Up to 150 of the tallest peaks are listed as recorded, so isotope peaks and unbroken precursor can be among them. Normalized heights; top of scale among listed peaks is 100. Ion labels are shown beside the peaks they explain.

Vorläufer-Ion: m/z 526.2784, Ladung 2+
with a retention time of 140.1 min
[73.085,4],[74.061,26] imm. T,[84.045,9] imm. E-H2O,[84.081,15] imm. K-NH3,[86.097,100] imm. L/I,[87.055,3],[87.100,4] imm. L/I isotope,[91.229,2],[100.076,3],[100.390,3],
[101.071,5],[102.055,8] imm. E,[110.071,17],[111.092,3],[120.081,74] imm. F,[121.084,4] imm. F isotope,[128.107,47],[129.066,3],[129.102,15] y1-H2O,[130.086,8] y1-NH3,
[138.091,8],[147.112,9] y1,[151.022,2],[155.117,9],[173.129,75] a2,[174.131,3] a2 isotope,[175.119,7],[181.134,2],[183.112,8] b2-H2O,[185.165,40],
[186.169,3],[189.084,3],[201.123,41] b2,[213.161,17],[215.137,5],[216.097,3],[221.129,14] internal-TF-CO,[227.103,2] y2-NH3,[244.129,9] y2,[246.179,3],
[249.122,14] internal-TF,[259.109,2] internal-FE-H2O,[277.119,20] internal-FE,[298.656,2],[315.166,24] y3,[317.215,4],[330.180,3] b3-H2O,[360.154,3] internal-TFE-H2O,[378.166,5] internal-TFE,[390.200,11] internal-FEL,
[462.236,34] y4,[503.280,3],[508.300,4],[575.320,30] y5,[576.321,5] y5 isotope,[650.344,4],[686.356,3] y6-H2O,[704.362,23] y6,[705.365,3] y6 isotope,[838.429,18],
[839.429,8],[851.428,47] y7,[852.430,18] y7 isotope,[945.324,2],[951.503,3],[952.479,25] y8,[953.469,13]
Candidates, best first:
* VTFELFAD[Dehydrated]K (prob. 90%)
PTMs: dehydration on D8
Formula: C51H74N10O14
Intensity explained: 73%
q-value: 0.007
Neutral mass: 1050.542 Da
Residues whose order the peaks leave open: none

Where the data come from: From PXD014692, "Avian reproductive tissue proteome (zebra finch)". The sample was prepared from Taeniopygia guttata. Recorded for this sample: run type: fraction series; extract: RIPA buffer protein extract, SDS-PAGE in-gel tryptic digest. Proteolysis: trypsin. Peptides were fragmented with HCD and the spectra were recorded on Q Exactive.